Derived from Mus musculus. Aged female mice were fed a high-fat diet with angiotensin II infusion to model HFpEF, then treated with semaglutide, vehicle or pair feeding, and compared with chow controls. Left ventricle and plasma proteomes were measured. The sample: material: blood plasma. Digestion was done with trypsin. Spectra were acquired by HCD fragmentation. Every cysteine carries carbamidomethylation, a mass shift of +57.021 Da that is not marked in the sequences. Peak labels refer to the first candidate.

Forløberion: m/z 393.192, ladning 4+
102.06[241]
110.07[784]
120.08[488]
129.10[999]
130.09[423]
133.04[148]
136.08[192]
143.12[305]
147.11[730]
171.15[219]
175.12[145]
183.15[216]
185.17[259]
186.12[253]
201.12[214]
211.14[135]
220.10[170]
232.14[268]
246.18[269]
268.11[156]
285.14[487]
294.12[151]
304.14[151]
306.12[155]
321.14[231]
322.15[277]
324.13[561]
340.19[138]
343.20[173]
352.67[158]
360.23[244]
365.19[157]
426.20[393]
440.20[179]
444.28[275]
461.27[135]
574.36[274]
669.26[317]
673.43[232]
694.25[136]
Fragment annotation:
| m/z | ion |
|---|---|
| 147.11 | y1 +K |
| 246.18 | y2 +V |
| 360.23 | y3 +N |
| 461.27 | y4 +T |
| 285.14 | b2 +FH |
| 669.26 | b5 +SCH |
| 440.20 | b7++ +PL |
| 129.10 | y1-H2O |
| 130.09 | y1-NH3 |
| 343.20 | y3-NH3 |
| 340.19 | int(PLE) |
| 102.06 | imm. E |
| 110.07 | imm. H |
| 120.08 | imm. F |
| 133.04 | imm. C(cam) |
Putative peptide: FHSCHPLETTNVK [99%]
Formula: C68H104N20O21S
Cleavages seen: 7 of 12
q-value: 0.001
Protein match: Leukemia inhibitory factor receptor (Lifr, P42703)
Protein's organism: Mus musculus